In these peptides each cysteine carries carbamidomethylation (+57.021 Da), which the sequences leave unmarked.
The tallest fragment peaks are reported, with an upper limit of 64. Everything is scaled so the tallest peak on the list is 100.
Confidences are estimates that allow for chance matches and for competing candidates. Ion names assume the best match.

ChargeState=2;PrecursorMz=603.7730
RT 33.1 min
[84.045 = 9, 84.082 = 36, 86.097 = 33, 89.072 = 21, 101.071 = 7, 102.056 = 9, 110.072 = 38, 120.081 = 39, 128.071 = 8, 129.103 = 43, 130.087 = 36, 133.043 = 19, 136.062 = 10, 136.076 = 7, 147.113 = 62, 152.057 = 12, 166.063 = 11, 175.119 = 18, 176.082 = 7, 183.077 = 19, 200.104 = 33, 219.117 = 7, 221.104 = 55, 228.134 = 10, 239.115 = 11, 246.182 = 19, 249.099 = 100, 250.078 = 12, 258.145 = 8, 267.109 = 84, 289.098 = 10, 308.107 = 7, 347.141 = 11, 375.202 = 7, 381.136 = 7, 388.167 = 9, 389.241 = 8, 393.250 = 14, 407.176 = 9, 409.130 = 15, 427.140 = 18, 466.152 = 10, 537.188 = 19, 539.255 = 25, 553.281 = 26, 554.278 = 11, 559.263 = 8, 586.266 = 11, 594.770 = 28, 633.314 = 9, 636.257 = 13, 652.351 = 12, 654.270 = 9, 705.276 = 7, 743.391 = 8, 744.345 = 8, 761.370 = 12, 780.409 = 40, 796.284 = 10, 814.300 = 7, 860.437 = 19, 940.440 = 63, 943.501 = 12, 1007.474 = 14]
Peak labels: y1 +K 147.113 | y2 +V 246.182 | y3 +F 393.250 | y4 +C 553.281 | y5 +V 652.351 | y7 +GA 780.409 | y8 +C 940.440 | y9++ +H 539.255 | b2 +EH 267.109 | b3 +C 427.140 | b6 +GAV 654.270 | b7 +C 814.300 | y1-H2O 129.103 | y1-NH3 130.087 | b2-H2O 249.099 | b3-H2O 409.130 | b4-H2O 466.152 | b5-H2O 537.188 | b6-H2O 636.257 | b7-H2O 796.284 | a1 102.056 | a2 239.115 | p-H2O++ 594.770 | int GAV 228.134 | int CGA 289.098 | int CF 308.107 | int CGAV 388.167 | int VCF 407.176 | imm. E-H2O 84.045 | imm. K-NH3 84.082 | imm. H 110.072 | imm. F 120.081 | imm. C(cam) 133.043
Interpretation: EHCGAVCFVK
Confidence: near certain, 99%
PTMs: only the fixed ones | Theoretical neutral mass: 1205.5321 Da | Precursor error: -0.6 ppm | Share of listed intensity explained: 67% | Bonds covered: 8 of 9 | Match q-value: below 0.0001 | Species: Homo sapiens | Precursor neutral mass: 1205.531 Da | Order taken from the database: G4-A5
Likely co-fragmented peptide: AQM(+15.99)VQEDLEK, 2+, precursor 603.79. Ions: b2 200.104 | b3 347.141 | y3 389.241 | y5 633.314 | y6 761.370 | y7 860.437 | y8 1007.474

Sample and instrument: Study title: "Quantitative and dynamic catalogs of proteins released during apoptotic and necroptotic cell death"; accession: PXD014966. Material from Homo sapiens was analysed. Sample conditions: time: 3 h; method: label-free. The protease here was trypsin. The spectra were recorded with HCD fragmentation.